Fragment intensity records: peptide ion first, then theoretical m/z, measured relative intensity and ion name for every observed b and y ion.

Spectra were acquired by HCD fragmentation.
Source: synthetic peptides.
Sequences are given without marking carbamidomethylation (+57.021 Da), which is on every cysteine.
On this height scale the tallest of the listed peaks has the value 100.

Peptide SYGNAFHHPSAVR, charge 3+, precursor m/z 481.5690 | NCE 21
1) mz 914.390 intens 1 (b8)
2) mz 678.334 intens 3 (y12 2+)
3) mz 666.368 intens 1 (y6)
4) mz 596.802 intens 100 (y11 2+)
5) mz 568.291 intens 6 (y10 2+)
6) mz 529.309 intens 5 (y5)
7) mz 511.270 intens 6 (y9 2+)
8) mz 475.751 intens 6 (y8 2+)
9) mz 457.699 intens 2 (b8 2+)
10) mz 402.217 intens 3 (y7 2+)
11) mz 333.688 intens 1 (y6 2+)
12) mz 308.124 intens 2 (b3)
13) mz 265.158 intens 5 (y5 2+)
14) mz 251.103 intens 11 (b2)

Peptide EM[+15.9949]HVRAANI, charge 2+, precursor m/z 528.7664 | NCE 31
1) mz 925.431 intens 11 (b8)
2) mz 811.388 intens 14 (b7)
3) mz 780.448 intens 100 (y7)
4) mz 740.351 intens 4 (b6)
5) mz 669.314 intens 4 (b5)
6) mz 643.389 intens 63 (y6)
7) mz 544.320 intens 61 (y5)
8) mz 513.213 intens 3 (b4)
9) mz 464.245 intens 9 (y8 2+)
10) mz 463.219 intens 38 (b8 2+)
11) mz 414.144 intens 11 (b3)
12) mz 406.198 intens 14 (b7 2+)
13) mz 390.727 intens 72 (y7 2+)
14) mz 370.679 intens 8 (b6 2+)
15) mz 335.160 intens 2 (b5 2+)
16) mz 277.085 intens 14 (b2)
17) mz 246.145 intens 21 (y2)
18) mz 132.102 intens 16 (y1)

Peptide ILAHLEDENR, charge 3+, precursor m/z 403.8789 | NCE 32
1) mz 983.454 intens 2 (y8)
2) mz 912.417 intens 10 (y7)
3) mz 775.358 intens 100 (y6)
4) mz 662.274 intens 65 (y5)
5) mz 548.773 intens 15 (y9 2+)
6) mz 533.231 intens 23 (y4)
7) mz 492.231 intens 23 (y8 2+)
8) mz 456.712 intens 83 (y7 2+)
9) mz 435.271 intens 6 (b4)
10) mz 418.204 intens 27 (y3)
11) mz 289.162 intens 25 (y2)
12) mz 227.175 intens 3 (b2)
13) mz 175.119 intens 15 (y1)

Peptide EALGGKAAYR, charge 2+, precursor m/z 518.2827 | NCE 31
1) mz 906.516 intens 2 (y9)
2) mz 861.446 intens 2 (b9)
3) mz 835.478 intens 29 (y8)
4) mz 722.394 intens 100 (y7)
5) mz 698.383 intens 2 (b8)
6) mz 665.373 intens 25 (y6)
7) mz 608.352 intens 10 (y5)
8) mz 556.309 intens 1 (b6)
9) mz 480.257 intens 34 (y4)
10) mz 453.761 intens 36 (y9 2+)
11) mz 418.243 intens 89 (y8 2+)
12) mz 409.219 intens 13 (y3)
13) mz 371.193 intens 2 (b4)
14) mz 361.701 intens 39 (y7 2+)
15) mz 338.182 intens 5 (y2)
16) mz 333.190 intens 5 (y6 2+)
17) mz 314.171 intens 5 (b3)
18) mz 304.679 intens 2 (y5 2+)
19) mz 201.087 intens 35 (b2)
20) mz 175.119 intens 13 (y1)

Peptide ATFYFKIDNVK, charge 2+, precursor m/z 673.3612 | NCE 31
1) mz 1199.609 intens 9 (b10)
2) mz 1173.630 intens 27 (y9)
3) mz 1100.541 intens 16 (b9)
4) mz 1026.562 intens 58 (y8)
5) mz 986.498 intens 12 (b8)
6) mz 871.471 intens 32 (b7)
7) mz 863.499 intens 87 (y7)
8) mz 758.387 intens 5 (b6)
9) mz 716.430 intens 65 (y6)
10) mz 637.843 intens 36 (y10 2+)
11) mz 588.335 intens 41 (y5)
12) mz 587.319 intens 100 (y9 2+)
13) mz 513.785 intens 41 (y8 2+)
14) mz 483.224 intens 16 (b4)
15) mz 475.251 intens 26 (y4)
16) mz 432.253 intens 13 (y7 2+)
17) mz 360.224 intens 26 (y3)
18) mz 320.160 intens 13 (b3)
19) mz 246.181 intens 11 (y2)
20) mz 173.092 intens 28 (b2)
21) mz 147.113 intens 37 (y1)

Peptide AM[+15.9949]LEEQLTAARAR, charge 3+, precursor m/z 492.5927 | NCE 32
1) mz 702.867 intens 2 (y12 2+)
2) mz 645.379 intens 3 (y6)
3) mz 629.349 intens 100 (y11 2+)
4) mz 572.807 intens 35 (y10 2+)
5) mz 508.286 intens 19 (y9 2+)
6) mz 443.764 intens 10 (y8 2+)
7) mz 379.735 intens 3 (y7 2+)
8) mz 332.164 intens 2 (b3)
9) mz 219.080 intens 11 (b2)
10) mz 175.119 intens 4 (y1)

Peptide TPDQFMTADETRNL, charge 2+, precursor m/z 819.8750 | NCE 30
1) mz 1440.642 intens 25 (y12)
2) mz 1325.615 intens 18 (y11)
3) mz 1197.557 intens 74 (y10)
4) mz 1050.488 intens 100 (y9)
5) mz 1007.414 intens 3 (b9)
6) mz 919.448 intens 99 (y8)
7) mz 821.350 intens 4 (b7)
8) mz 818.400 intens 50 (y7)
9) mz 769.351 intens 31 (y13 2+)
10) mz 754.328 intens 4 (b13 2+)
11) mz 747.363 intens 34 (y6)
12) mz 720.302 intens 8 (b6)
13) mz 697.306 intens 3 (b12 2+)
14) mz 632.336 intens 35 (y5)
15) mz 589.262 intens 24 (b5)
16) mz 503.294 intens 29 (y4)
17) mz 460.228 intens 9 (y8 2+)
18) mz 442.193 intens 41 (b4)
19) mz 402.246 intens 7 (y3)
20) mz 314.135 intens 26 (b3)
21) mz 246.145 intens 3 (y2)
22) mz 199.108 intens 18 (b2)